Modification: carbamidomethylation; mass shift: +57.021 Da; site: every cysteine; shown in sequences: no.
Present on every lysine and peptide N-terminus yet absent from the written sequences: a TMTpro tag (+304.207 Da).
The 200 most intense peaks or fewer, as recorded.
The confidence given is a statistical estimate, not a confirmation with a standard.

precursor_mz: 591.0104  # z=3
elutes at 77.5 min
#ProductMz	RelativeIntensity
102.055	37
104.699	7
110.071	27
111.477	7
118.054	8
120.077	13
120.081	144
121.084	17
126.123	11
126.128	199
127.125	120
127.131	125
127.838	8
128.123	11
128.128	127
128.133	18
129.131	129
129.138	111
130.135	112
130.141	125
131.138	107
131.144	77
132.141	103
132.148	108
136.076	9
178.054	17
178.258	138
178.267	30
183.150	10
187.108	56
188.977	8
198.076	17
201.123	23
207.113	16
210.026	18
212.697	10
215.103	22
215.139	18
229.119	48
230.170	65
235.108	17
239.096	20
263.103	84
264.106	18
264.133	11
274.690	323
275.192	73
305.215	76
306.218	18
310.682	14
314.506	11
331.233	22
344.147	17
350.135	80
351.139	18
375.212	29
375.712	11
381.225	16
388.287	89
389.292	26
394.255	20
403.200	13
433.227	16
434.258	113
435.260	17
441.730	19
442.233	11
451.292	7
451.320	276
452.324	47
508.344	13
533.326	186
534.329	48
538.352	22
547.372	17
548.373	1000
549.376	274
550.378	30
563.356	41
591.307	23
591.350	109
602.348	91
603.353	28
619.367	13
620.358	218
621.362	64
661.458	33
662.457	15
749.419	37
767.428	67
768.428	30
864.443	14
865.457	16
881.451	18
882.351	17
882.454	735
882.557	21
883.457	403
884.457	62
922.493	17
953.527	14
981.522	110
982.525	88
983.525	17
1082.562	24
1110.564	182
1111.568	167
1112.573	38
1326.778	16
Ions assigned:
451.32,y1+
548.37,y2+
274.69,y2++
661.46,y3+
331.23,y3++
434.26,b1+
533.33,b2+
620.36,b3+
767.43,b4+
882.45,b5+
981.52,b6+
1110.56,b7+
602.35,b3-H2O+
749.42,b4-H2O+
864.44,b5-H2O+
953.53,a6+
187.11,int VS
201.12,int VE-CO
207.11,int SF-CO
215.10,int DV
229.12,int VE
235.11,int SF
263.10,int FD
344.15,int DVE
350.14,int SFD
102.06,imm(E)
120.08,imm(F)
305.22,tag ion
126.12,reporter
126.13,reporter
127.13,reporter
127.13,reporter
128.12,reporter
128.13,reporter
128.13,reporter
129.13,reporter
129.14,reporter
130.14,reporter
130.14,reporter
131.14,reporter
131.14,reporter
132.14,reporter
132.15,reporter
121.08,imm(F) iso1
264.11,int FD iso1
275.19,y2++ iso1
306.22,tag ion iso1
351.14,int SFD iso1
435.26,b1+ iso1
452.32,y1+ iso1
534.33,b2+ iso1
549.38,y2+ iso1
550.38,y2+ iso2
603.35,b3-H2O+ iso1
621.36,b3+ iso1
662.46,y3+ iso1
768.43,b4+ iso1
883.46,b5+ iso1
884.46,b5+ iso2
982.53,b6+ iso1
983.53,b6+ iso2
1111.57,b7+ iso1
1112.57,b7+ iso2
Putative IDs:
#1 EVSFDVELPK (confidence 0.99)
Formula: C69[13C]14H133N13[15N]4O24; Theoretical neutral mass: 1770.0060 Da; Explained intensity: 87%; Cleavages seen: 9 of 9; Taxon: Mus musculus; Observed mass: 1770.009 Da

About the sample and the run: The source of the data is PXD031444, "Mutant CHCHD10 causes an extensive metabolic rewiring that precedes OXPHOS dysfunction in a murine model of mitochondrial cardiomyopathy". The specimen is from Mus musculus. Recorded for this sample: material: heart. The protease used was trypsin. The measurements used Orbitrap Fusion Lumos as the mass spectrometer and HCD for fragmentation.